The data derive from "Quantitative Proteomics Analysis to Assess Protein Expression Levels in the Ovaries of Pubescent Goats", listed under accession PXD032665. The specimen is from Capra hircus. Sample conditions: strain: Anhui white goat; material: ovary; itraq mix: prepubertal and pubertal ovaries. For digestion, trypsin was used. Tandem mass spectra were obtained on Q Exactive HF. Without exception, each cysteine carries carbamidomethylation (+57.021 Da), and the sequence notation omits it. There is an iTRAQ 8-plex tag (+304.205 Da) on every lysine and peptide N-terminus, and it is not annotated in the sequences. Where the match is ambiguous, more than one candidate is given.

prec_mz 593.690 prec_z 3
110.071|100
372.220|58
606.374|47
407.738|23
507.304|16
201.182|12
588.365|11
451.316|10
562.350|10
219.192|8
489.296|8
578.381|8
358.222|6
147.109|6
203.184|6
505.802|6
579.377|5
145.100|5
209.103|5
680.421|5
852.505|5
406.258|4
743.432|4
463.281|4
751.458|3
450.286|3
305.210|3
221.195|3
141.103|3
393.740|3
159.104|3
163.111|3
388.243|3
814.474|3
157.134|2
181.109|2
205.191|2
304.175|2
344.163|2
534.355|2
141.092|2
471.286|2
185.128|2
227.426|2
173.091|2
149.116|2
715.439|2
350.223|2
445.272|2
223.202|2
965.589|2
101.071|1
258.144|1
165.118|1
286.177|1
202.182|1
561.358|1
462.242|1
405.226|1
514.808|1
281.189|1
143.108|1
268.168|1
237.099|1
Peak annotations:
| m/z | ion |
|---|---|
| 451.32 | y1 +K |
| 579.38 | y2 +Q |
| 680.42 | y3 +T |
| 751.46 | y4 +A |
| 852.51 | y5 +T |
| 965.59 | y6 +I |
| 406.26 | b1 +T |
| 507.30 | b2 +T |
| 606.37 | b3 +V |
| 743.43 | b4 +H |
| 372.22 | b4++ |
| 814.47 | b5 +A |
| 407.74 | b5++ |
| 514.81 | b7++ +IT |
| 562.35 | y2-NH3 |
| 489.30 | b2-H2O |
| 588.37 | b3-H2O |
| 505.80 | b7-H2O++ |
| 578.38 | a3 |
| 715.44 | a4 |
| 157.13 | AI-CO internal |
| 173.09 | TA internal |
| 181.11 | HA-CO internal |
| 185.13 | AI internal |
| 209.10 | HA internal |
| 286.18 | AIT internal |
| 101.07 | immonium Q |
| 110.07 | immonium H |
| 305.21 | tag ion |
Best match: TTVHAITATQK
Estimated confidence: 99%
Modified residues: only the fixed ones
Share of listed intensity explained: 78%
Cleavages seen: 10 of 10
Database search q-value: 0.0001
Order not shown by the fragments: none